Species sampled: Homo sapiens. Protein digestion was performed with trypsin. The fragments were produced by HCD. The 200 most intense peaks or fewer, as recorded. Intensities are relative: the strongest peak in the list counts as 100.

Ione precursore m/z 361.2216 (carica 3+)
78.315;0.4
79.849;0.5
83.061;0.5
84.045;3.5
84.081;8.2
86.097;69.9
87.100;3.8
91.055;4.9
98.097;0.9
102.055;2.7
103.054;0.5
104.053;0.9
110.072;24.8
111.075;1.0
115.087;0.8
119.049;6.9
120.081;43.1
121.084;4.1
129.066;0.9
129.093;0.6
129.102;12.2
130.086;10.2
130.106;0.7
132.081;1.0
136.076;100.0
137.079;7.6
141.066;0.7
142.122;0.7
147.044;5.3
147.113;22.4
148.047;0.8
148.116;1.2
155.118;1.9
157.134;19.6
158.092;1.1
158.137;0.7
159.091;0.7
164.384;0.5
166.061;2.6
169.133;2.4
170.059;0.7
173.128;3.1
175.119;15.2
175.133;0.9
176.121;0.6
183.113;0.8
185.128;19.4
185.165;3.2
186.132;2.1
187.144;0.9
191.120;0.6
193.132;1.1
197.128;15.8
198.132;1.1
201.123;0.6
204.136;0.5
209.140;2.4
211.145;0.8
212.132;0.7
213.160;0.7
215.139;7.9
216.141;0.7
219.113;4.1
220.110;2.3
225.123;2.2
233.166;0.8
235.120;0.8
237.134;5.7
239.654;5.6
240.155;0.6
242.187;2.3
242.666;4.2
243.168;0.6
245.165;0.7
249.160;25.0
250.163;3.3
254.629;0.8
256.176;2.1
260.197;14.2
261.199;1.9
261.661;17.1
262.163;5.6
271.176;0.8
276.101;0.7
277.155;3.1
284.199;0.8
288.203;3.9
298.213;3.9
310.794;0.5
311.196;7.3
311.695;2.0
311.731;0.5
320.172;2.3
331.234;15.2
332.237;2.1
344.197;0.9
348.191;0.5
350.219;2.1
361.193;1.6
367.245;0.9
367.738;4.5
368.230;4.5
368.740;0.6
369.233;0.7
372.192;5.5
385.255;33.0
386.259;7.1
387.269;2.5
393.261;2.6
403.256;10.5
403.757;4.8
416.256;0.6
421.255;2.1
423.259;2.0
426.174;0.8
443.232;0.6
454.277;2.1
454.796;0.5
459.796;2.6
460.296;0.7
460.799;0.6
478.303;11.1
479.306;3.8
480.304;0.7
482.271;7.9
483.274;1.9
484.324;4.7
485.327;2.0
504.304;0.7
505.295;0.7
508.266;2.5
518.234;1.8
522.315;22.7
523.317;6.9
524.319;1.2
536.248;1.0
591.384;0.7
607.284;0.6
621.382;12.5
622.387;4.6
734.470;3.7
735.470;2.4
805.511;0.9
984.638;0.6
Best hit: YLAIVHPLR
P(correct): 0.50
Next best: YLALVHPLR (confidence 0.50)
Observed mass: 1080.643 Da
Interpreted peaks for the leading candidate: 86.10 = Imm-L/I; 87.10 = Imm-L/I M+1; 110.07 = Imm-H; 111.08 = Imm-H M+1; 136.08 = Imm-Y; 137.08 = Imm-Y M+1; 157.13 = internal LA-CO; 158.09 = y(1)-NH3; 158.14 = internal LA-CO M+1; 175.12 = y(1); 176.12 = y(1) M+1; 185.13 = internal LA; 185.17 = internal IV-CO; 186.13 = internal LA M+1; 193.13 = y(3)++; 209.14 = internal VH-CO; 211.15 = internal PL; 213.16 = internal IV; 235.12 = internal HP; 237.13 = internal VH; 249.16 = a(2); 250.16 = a(2) M+1; 261.66 = y(4)++; 262.16 = y(4)++ M+1; 271.18 = y(2)-NH3; 277.16 = b(2); 284.20 = internal AIV; 288.20 = y(2); 298.21 = internal LAI; 311.20 = y(5)++; 311.70 = y(5)++ M+1; 348.19 = b(3); 350.22 = internal IVH; 367.25 = y(3)-H2O; 367.74 = y(6)++; 368.23 = y(3)-NH3; 369.23 = y(3)-NH3 M+1; 385.26 = y(3); 386.26 = y(3) M+1; 403.26 = y(7)++; 403.76 = y(7)++ M+1; 421.26 = internal AIVH; 454.28 = b(8)++; 459.80 = y(8)++; 460.30 = y(8)++ M+1; 460.80 = y(8)++ M+2; 504.30 = y(4)-H2O; 505.30 = y(4)-NH3; 522.32 = y(4); 523.32 = y(4) M+1; 524.32 = y(4) M+2; 621.38 = y(5); 622.39 = y(5) M+1; 734.47 = y(6); 735.47 = y(6) M+1; 805.51 = y(7)